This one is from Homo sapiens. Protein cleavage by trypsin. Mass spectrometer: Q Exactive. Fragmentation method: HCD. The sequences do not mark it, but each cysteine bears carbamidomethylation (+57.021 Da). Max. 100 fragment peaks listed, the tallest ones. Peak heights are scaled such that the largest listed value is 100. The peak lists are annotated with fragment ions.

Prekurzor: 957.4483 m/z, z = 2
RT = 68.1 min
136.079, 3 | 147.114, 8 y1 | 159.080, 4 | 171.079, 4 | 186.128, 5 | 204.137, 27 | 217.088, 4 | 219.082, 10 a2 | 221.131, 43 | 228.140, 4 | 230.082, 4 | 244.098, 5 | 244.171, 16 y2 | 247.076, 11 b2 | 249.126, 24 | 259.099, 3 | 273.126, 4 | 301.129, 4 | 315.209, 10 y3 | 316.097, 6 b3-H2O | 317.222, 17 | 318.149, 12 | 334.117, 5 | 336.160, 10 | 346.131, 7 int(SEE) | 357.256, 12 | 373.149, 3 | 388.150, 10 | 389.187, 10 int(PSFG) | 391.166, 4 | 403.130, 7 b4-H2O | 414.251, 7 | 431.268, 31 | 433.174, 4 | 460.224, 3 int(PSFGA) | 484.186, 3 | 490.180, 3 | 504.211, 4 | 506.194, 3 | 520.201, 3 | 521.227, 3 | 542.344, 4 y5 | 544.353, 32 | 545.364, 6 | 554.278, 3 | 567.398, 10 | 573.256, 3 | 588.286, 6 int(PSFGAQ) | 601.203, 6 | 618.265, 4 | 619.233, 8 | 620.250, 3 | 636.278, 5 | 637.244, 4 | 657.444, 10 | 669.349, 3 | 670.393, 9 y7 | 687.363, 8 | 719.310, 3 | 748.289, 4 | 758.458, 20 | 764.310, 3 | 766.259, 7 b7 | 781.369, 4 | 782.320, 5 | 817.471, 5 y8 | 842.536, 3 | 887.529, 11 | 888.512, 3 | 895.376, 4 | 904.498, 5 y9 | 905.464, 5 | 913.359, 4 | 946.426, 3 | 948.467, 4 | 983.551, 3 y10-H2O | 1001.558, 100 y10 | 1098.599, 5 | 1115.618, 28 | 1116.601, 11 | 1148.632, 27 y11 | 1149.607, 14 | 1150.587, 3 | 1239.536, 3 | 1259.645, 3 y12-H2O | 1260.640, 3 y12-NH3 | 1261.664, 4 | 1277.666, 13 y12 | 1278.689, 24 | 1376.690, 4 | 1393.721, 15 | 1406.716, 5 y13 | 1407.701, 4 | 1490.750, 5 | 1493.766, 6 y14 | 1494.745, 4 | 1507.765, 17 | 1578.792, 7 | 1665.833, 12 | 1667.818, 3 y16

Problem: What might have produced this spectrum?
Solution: DMSSSEEFPSFGAQVAPK
Confidence: 99%

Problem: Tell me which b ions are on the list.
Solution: b2 and b7.

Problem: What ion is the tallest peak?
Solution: m/z 1001.558 is labelled y10, which refers to the last 10 residues (PSFGAQVAPK), charge 1+.

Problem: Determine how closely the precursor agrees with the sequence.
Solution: m/z (calc) = 957.4329; error = +16.1 ppm.

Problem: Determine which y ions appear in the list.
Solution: y1, y2, y3, y5, y7, y8, y9, y10, y11, y12, y13, y14 and y16.